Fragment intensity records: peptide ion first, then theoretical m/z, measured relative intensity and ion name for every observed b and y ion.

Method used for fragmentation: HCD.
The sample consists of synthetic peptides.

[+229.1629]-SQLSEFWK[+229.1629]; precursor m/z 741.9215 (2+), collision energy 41
317.20 / 6299 (b1)
376.28 / 7300 (y1)
445.26 / 10000 (b2)
558.34 / 4299 (b3)
562.36 / 5498 (y2)
645.38 / 4099 (b4)
709.42 / 4099 (y3)
774.42 / 8599 (b5)
838.47 / 1600 (y4)
921.49 / 3701 (b6)
925.50 / 2900 (y5)
1038.58 / 1200 (y6)
1107.57 / 600 (b7)
1166.64 / 400 (y7)

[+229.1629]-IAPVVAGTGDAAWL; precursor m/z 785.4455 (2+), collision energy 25
318.18 / 6499 (y2)
343.25 / 800 (b1)
389.22 / 600 (y3)
414.29 / 1200 (b2)
610.41 / 2200 (b4)
709.48 / 5601 (b5)
780.52 / 5601 (b6)
790.37 / 200 (y8)
837.54 / 1300 (b7)
861.41 / 200 (y9)
938.59 / 1100 (b8)
995.61 / 300 (b9)
1110.64 / 900 (b10)
1181.67 / 1899 (b11)
1252.71 / 10000 (b12)

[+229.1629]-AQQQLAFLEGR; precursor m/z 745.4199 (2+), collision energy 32
175.12 / 2700 (y1)
232.14 / 10000 (y2)
301.21 / 4500 (b1)
361.18 / 1000 (y3)
429.27 / 3501 (b2)
474.27 / 1200 (y4)
557.32 / 2300 (b3)
621.34 / 1400 (y5)
685.38 / 4299 (b4)
692.37 / 2300 (y6)
798.47 / 3601 (b5)
805.46 / 1801 (y7)
869.50 / 5601 (b6)
933.52 / 1700 (y8)
1016.57 / 3899 (b7)
1061.57 / 2100 (y9)
1129.66 / 1801 (b8)
1189.63 / 2800 (y10)
1258.70 / 3000 (b9)
1315.72 / 1100 (b10)

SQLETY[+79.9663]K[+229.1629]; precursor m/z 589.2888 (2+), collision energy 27
216.10 / 10000 (b2)
329.18 / 3601 (b3)
376.28 / 2600 (y1)
425.20 / 700 (y4++)
458.22 / 1600 (b4)
481.74 / 4199 (y5++)
559.27 / 500 (b5)
619.31 / 2500 (y2)
720.35 / 6602 (y3)
849.40 / 2600 (y4)
962.48 / 3101 (y5)

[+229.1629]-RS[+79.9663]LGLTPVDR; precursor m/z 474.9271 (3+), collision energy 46
175.12 / 10000 (y1)
193.64 / 5098 (b1++)
243.64 / 1200 (y4++)
277.14 / 1700 (b2++)
290.15 / 1300 (y2)
333.68 / 100 (b3++)
362.19 / 1000 (b4++)
386.27 / 800 (b1)
389.21 / 2100 (y3)
418.73 / 100 (b5++)
486.27 / 4500 (y4)
553.27 / 100 (b2)
587.31 / 600 (y5)
700.40 / 200 (y6)
757.42 / 300 (y7)
870.50 / 200 (y8)

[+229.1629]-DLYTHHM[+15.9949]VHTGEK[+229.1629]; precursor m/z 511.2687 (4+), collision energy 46
345.20 / 10000 (b1)
376.28 / 6499 (y1)
430.23 / 1899 (b5++)
458.28 / 7500 (b2)
498.76 / 3501 (b6++)
505.32 / 4600 (y2)
562.34 / 7300 (y3)
572.28 / 1400 (b7++)
621.34 / 5098 (b3)
663.39 / 5498 (y4)
722.39 / 2700 (b4)
800.45 / 1700 (y5)
859.45 / 4399 (b5)